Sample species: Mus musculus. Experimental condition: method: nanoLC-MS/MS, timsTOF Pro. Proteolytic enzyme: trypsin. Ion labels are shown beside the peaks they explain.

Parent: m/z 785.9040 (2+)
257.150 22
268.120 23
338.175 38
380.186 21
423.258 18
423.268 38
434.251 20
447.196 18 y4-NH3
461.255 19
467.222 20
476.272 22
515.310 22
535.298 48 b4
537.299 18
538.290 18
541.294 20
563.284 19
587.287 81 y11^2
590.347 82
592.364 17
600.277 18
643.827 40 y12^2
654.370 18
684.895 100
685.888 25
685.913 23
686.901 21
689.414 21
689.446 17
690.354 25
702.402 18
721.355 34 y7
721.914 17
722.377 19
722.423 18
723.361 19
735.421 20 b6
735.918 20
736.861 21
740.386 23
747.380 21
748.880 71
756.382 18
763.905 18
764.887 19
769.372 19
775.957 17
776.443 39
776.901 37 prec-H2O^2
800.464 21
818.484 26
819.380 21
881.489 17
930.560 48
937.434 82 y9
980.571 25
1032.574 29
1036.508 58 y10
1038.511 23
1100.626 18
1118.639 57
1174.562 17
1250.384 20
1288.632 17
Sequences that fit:
1) [Carbamidomethyl]-NLLHVTDTGVGMTR [speculative, 25%]
Observed mass: 1569.793 Da